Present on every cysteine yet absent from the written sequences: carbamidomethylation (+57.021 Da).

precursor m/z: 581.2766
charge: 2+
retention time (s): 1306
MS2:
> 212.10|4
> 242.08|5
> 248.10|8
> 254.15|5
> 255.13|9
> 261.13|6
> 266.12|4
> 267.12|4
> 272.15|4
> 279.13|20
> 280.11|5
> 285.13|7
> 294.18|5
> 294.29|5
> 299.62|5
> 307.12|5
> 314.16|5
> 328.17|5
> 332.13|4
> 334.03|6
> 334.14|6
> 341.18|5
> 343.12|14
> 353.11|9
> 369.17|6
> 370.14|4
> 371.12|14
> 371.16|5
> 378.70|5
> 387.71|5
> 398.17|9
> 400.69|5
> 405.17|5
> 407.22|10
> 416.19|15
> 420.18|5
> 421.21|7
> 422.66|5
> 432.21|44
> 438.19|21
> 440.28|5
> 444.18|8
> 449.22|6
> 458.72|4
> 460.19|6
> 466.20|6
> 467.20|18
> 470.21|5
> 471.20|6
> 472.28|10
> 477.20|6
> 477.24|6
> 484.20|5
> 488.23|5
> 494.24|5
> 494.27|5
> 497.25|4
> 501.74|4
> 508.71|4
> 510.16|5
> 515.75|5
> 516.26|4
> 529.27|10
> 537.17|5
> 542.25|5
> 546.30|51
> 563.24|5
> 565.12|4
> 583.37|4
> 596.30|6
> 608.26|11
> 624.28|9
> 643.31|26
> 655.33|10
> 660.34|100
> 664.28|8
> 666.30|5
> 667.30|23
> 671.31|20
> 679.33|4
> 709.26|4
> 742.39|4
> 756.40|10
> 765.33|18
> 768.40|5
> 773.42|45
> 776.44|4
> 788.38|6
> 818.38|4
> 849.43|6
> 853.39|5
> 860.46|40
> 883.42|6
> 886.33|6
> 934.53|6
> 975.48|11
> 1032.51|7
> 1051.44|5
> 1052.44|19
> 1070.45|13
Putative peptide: EGDSLNLNSGR (confidence 99%)
Modifications: none | Elemental formula: C45H76N16O20 | Monoisotopic mass: 1160.5422 Da | Precursor mass error: -3.0 ppm | Share of listed intensity explained: 35% | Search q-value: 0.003 | Neutral mass: 1160.539 Da
Ions assigned: 371.12 -> b4-H2O; 378.70 -> y7-NH3++; 416.19 -> y4-NH3; 484.20 -> b5-H2O; 529.27 -> y5-NH3; 546.30 -> y5; 643.31 -> y6-NH3; 660.34 -> y6; 756.40 -> y7-NH3; 773.42 -> y7; 860.46 -> y8; 975.48 -> y9; 1032.51 -> y10

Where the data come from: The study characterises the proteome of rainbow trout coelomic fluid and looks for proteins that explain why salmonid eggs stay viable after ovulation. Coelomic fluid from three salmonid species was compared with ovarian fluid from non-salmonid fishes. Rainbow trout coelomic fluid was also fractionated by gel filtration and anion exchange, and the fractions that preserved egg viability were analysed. Digestion of the proteins employed trypsin. Acquired on timsTOF Pro.